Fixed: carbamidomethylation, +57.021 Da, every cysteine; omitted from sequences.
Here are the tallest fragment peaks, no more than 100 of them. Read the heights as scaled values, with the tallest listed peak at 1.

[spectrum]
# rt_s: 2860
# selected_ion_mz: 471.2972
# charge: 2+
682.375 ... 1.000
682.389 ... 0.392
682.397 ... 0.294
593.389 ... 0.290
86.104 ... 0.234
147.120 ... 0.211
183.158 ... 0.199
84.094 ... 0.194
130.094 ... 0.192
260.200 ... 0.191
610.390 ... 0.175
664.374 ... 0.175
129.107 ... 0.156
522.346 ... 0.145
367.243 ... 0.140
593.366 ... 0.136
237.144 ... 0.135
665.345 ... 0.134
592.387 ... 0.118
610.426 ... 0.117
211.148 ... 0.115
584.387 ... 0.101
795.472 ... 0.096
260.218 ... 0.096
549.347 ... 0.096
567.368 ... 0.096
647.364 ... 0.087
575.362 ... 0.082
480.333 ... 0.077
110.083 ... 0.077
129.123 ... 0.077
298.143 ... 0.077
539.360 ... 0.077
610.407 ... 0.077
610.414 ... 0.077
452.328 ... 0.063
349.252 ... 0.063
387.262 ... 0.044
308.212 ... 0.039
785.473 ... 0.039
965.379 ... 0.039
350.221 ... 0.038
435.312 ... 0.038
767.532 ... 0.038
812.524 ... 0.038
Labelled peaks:
m/z 260.20: y2
m/z 785.47: y7
m/z 367.24: b3
m/z 480.33: b4
m/z 567.37: b5
m/z 682.39: b6
m/z 795.47: b7
m/z 350.22: b3-NH3
m/z 549.35: b5-H2O
m/z 664.37: b6-H2O
Match: RPILSDIK [confident, 99%]
Precursor error: +9.8 ppm
Intensity explained: 21%
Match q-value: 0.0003
Taxon: Helicobacter pylori
Measured neutral mass: 940.580 Da
Order taken from the database: P2-I3

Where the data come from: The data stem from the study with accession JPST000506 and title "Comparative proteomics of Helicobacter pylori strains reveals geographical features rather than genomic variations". Sample details: organism: Helicobacter pylori. The digestion used trypsin.